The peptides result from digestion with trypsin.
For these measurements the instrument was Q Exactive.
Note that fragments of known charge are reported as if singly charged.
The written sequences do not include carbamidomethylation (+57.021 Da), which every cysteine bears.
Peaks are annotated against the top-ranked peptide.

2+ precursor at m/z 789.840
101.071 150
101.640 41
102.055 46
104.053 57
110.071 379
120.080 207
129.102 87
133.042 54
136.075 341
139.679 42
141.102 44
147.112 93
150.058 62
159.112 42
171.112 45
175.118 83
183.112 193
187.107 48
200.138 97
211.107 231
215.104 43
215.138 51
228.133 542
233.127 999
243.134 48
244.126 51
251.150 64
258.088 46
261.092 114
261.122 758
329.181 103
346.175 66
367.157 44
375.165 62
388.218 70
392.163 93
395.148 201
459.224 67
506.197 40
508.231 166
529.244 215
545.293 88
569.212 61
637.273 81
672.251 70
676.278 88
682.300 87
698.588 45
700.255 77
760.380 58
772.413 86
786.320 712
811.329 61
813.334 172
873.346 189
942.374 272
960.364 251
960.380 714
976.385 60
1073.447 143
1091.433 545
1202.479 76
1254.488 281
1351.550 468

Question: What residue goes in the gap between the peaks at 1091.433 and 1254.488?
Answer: Delta = 163.055; match: tyrosine (Y) (residue mass 163.063).

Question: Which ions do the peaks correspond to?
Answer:
150.06: y1 +M
529.24: y4 +HIE
786.32: y6 +PC
873.35: y7 +S
960.38: y8 +S
1091.43: y9 +M
1254.49: y10 +Y
1351.55: y11 +P
676.28: y11 2+
228.13: b2 +IN
261.09: y2-H2O
942.37: y8-H2O
211.11: b2-NH3
200.14: a2
215.14: int. IE-CO
233.13: int. PY-CO
243.13: int. IE
251.15: int. HI
258.09: int. PC
261.12: int. PY
375.17: int. NPY
392.16: int. PYM
395.15: int. PCH
508.23: int. PCHI
637.27: int. PCHIE
102.06: imm E
104.05: imm M
110.07: imm H
133.04: imm C(cam)
136.08: imm Y

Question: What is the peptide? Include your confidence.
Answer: {"INPYMSSPCHIEM": 0.99}

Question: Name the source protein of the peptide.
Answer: Large ribosomal subunit protein uL22 (RPL17, P18621), residues 136 to 148.

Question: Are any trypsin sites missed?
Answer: No, none.

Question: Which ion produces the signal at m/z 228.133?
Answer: m/z: 228.133 | Ion: b2 | Description: the first 2 residues (IN), charge 1+